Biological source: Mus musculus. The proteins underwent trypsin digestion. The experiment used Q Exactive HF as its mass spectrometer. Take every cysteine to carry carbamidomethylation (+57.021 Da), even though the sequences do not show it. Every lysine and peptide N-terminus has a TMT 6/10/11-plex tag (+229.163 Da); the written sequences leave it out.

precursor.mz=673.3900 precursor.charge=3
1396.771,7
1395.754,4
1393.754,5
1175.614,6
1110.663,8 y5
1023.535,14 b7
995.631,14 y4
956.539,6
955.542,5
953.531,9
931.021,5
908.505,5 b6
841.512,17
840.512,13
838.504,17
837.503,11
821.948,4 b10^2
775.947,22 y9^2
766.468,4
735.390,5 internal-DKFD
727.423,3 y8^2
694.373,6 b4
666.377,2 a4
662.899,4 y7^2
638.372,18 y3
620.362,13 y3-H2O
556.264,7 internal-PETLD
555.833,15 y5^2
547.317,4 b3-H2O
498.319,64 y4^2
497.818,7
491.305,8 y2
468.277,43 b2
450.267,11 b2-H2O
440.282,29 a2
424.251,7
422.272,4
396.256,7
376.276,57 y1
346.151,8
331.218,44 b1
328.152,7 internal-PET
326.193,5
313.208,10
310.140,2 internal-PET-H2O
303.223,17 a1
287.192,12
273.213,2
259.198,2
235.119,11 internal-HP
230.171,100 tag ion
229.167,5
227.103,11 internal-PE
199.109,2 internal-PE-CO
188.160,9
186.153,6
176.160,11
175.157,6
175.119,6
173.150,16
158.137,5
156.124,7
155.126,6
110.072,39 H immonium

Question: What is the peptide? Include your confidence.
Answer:
1. THPETLDKFDK (99%)

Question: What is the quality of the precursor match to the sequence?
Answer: The error is +1.4 ppm, given a calculated m/z of 673.3890.